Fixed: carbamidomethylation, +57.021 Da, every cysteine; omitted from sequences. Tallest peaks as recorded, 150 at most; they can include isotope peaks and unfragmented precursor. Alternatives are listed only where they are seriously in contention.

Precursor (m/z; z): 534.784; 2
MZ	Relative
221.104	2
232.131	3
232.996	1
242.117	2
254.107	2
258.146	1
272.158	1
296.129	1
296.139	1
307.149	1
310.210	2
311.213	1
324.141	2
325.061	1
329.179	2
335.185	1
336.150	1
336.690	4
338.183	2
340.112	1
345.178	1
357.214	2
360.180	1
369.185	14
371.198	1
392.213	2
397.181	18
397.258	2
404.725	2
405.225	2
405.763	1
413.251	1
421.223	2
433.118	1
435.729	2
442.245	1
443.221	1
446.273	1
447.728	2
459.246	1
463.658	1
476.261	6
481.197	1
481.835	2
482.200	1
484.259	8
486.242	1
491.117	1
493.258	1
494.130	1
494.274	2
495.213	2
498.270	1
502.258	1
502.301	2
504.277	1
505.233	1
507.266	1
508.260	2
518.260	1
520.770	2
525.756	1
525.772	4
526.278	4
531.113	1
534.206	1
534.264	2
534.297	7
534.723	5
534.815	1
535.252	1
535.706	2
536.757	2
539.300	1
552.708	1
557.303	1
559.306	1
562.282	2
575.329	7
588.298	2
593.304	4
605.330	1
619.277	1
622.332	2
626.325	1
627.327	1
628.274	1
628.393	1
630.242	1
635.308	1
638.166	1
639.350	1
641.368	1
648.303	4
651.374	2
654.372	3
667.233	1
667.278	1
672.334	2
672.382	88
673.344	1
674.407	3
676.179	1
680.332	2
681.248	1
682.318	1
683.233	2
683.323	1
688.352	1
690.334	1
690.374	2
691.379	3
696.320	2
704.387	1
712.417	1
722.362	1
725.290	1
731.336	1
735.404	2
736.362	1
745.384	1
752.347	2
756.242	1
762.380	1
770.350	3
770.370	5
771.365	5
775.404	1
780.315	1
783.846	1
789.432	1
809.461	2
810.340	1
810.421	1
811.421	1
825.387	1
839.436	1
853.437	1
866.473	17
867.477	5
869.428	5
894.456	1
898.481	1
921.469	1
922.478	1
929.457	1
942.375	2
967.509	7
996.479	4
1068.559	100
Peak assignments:
y(4) 476.26
y(5) +V 575.33
y(6) +P 672.38
y(6)^2 336.69
y(7)^2 +H 405.23
y(8) +G 866.47
y(9) +T 967.51
y(9)^2 484.26
b(4) 397.18
b(6) +PV 593.30
b(9) +LMG 894.46
b(9)^2 447.73
b(3)-18 242.12
a(3) 232.13
a(4) 369.19
precursor-18^2 525.77
precursor-17^2 526.28
precursor 1068.56
int(PVL) 310.21
int(PVLMG) 498.27
y(8) M+1 867.48
Rank 1: TTGHPVLMGR (prob. 99%)
Mods: none; Elemental formula: C45H77N15O13S; Intensity explained: 59%; Cleavages seen: 7 of 9; Source protein: Dihydrofolate reductase (Amuc_2031, B2UP70); Taxon: Akkermansia muciniphila; Termini: one end was not made by the enzyme; Order not shown by the fragments: L7-G9

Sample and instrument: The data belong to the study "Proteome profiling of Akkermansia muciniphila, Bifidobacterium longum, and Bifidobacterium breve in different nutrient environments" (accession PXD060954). Organism(s): Akkermansia muciniphila ATCC BAA-835. Experimental condition: strain: ATCC BAA-835; treatment: monoculture; medium: BHI base medium; material: cell pellet; time: 24 h. Proteins were subjected to digestion with trypsin. Acquired on timsTOF Pro.